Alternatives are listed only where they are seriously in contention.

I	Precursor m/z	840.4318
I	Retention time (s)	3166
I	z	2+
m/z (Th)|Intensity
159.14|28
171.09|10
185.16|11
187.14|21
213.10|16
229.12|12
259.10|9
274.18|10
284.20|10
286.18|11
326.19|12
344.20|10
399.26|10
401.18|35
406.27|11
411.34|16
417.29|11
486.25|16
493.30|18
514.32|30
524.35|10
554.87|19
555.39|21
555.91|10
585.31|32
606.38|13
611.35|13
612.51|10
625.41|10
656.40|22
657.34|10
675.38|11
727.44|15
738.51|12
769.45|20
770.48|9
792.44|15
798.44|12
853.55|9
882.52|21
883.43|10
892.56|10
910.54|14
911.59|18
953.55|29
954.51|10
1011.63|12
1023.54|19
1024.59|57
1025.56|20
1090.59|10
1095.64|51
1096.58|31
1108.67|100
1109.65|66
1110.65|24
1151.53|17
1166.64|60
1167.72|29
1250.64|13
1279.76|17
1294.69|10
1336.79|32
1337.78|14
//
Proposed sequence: DPMGLAAAALYLSC(cam)VK, 99%
Error: +4.0 ppm | Intensity explained: 54% | Bonds covered: 12 of 15 | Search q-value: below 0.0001 | From protein: Transcription initiation factor IIB (tfb, A9A511) | Measured neutral mass: 1678.849 Da | Residues the ladder does not order: D1-P2, C14-K16
Matched peaks: y3 406.27, y4 493.30, y5 606.38, y6 769.45, y7 882.52, y8 953.55, y9 1024.59, y10 1095.64, y11 1166.64, y12 1279.76, y13 1336.79, b2 213.10, b3 344.20, b4 401.18, b5 514.32, b6 585.31, b7 656.40, b8 727.44, b9 798.44, b10 911.59, b3-18 326.19, a2 185.16, a5 486.25, b7 isotope 657.34, y6 isotope 770.48, y7 isotope 883.43, y8 isotope 954.51, y9 isotope 1025.56, y10 isotope 1096.58, y11 isotope 1167.72, y13 isotope 1337.78

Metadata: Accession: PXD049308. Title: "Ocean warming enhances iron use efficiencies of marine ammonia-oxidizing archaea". The sample under study is from Nitrosopumilus maritimus SCM1. Conditions of this sample: strain: SCM1; material: whole cells; medium: trace metal clean medium with 1 mM ammonia. The proteins had been digested by trypsin. MS/MS acquired on Orbitrap Fusion. Low-resolution MS/MS; allow 0.5 m/z on fragment masses.